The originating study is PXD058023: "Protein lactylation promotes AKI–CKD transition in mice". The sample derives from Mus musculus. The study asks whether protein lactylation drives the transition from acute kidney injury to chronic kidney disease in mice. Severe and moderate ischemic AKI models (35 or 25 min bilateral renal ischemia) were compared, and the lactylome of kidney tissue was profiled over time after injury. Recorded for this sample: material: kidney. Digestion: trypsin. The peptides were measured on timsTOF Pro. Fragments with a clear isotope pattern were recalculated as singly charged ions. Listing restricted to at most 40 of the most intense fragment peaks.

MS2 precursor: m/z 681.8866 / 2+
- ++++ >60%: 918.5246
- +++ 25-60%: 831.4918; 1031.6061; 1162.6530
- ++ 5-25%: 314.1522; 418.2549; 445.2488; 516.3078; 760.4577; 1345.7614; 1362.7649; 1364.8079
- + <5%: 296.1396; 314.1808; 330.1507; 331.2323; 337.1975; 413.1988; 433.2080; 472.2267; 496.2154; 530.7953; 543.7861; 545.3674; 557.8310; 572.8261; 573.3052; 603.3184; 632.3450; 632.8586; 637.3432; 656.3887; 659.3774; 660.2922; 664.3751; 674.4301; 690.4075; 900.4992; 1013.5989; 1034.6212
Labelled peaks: [(331.2323, "y3"), (545.3674, "y4"), (760.4577, "y6"), (831.4918, "y7"), (918.5246, "y8"), (1031.6061, "y9"), (516.3078, "y9 2+"), (1162.6530, "y10"), (632.3450, "y11 2+"), (445.2488, "b4"), (603.3184, "b6"), (656.3887, "y5-NH3"), (900.4992, "y8-H2O"), (1013.5989, "y9-H2O"), (572.8261, "y10-H2O 2+"), (573.3052, "y10-NH3 2+"), (314.1522, "b3-H2O"), (543.7861, "b10-NH3 2+"), (1362.7649, "precursor"), (433.2080, "int. TMLS")]
Plausible peptides:
1) VTMLSASQK[hydroxyisobutyryl]ALK	strong
Modifications: hydroxyisobutyrylation on K9
Formula: C59H107N15O19S
Calculated monoisotopic mass: 1361.7588 Da
Precursor mass error: -0.1 ppm
Bonds covered: 8 of 11
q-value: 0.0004
Protein: Cytochrome c oxidase subunit 4 isoform 1, mitochondrial (Cox4i1, P19783)
Location: 52-63
Protein's organism: Mus musculus
Measured neutral mass: 1361.759 Da